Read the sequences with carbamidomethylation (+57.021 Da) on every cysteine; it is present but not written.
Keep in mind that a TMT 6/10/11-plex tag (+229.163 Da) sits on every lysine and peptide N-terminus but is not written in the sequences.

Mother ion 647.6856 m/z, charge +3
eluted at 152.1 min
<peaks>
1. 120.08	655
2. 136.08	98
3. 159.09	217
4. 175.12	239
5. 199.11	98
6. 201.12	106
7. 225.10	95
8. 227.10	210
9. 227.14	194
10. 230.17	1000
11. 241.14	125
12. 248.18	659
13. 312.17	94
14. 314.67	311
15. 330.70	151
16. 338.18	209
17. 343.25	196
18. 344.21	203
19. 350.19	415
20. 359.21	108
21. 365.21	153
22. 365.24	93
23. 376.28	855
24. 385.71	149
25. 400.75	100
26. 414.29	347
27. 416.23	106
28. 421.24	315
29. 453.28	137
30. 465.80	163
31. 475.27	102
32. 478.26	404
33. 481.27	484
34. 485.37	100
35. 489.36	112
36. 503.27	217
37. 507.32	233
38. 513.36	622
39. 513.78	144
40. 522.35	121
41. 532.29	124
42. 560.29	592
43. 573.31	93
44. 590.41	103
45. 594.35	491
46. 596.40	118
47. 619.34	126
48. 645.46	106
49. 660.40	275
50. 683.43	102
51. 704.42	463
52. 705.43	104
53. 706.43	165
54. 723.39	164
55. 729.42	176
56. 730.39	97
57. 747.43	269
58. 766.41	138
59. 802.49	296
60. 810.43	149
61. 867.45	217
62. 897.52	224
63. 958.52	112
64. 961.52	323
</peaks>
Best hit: LAVM(ox)SVDLGSESMK (high, 99%)
PTMs: oxidation on M4
Elemental formula: C77[13C]8H147N17[15N]2O27S2
Calculated mass: 1940.0364 Da
Backbone bonds with an ion: 12 of 13
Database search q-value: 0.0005
From protein: Hypoxia up-regulated protein 1 (HYOU1, Q9Y4L1)
Position in protein: 33-46
Precursor neutral mass: 1940.035 Da
Order taken from the database: V6-D7
Peak identities: 230.17: intact tag | 376.28: y1 | 513.36: b3 | 594.35: y3 | 414.29: b2 | 961.52: b7 | 660.40: b4 | 747.43: b5 | 507.32: y2 | 897.52: b7-CH4SO | 867.45: y6 | 343.25: b1 | 729.42: b5-H2O | 723.39: y4 | 810.43: y5 | 596.40: b4-CH4SO | 683.43: b5-CH4SO | 485.37: a3

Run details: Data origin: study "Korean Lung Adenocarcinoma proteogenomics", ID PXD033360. In terms of species, the sample is from Homo sapiens. Experimental condition: material: lung tissue; clinical group: never-smoker lung adenocarcinoma without EGFR or ALK alteration; extract: tryptic peptides, high-pH reversed-phase fraction, global proteome; fraction: 13. Proteolytic enzyme: trypsin. Instrument: Q Exactive (fragmentation by HCD).